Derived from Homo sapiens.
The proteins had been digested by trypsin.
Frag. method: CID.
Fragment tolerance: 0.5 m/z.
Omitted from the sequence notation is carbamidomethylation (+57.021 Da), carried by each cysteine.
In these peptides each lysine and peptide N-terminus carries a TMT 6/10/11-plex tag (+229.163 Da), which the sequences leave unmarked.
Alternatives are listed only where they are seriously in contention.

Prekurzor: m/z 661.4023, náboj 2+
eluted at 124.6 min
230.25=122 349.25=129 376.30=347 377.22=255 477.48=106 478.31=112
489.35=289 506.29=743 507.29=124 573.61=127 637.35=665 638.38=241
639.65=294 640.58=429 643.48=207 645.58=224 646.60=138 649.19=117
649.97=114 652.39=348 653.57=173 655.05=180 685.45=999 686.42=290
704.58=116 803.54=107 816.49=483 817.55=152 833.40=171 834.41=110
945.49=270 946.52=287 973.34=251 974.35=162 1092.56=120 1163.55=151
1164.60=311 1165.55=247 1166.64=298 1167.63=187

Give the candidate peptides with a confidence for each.
FEMPVLK 99%

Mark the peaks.
- 376.30: y1+
- 489.35: y2+
- 685.45: y4+
- 816.49: y5+
- 945.49: y6+
- 377.22: b1+
- 506.29: b2+
- 637.35: b3+
- 833.40: b5+
- 946.52: b6+
- 349.25: a1+
- 478.31: a2+
- 652.39: precursor-H2O++
- 507.29: b2+ isotope
- 638.38: b3+ isotope
- 686.42: y4+ isotope
- 817.55: y5+ isotope
- 834.41: b5+ isotope

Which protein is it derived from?
Ras association domain-containing protein 2 (RASSF2, P50749), residues 278 to 284.

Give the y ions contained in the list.
y1, y2, y4, y5 and y6.

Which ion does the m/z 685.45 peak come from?
m/z 685.45, ion y4+, the last 4 residues (PVLK), charge 1+.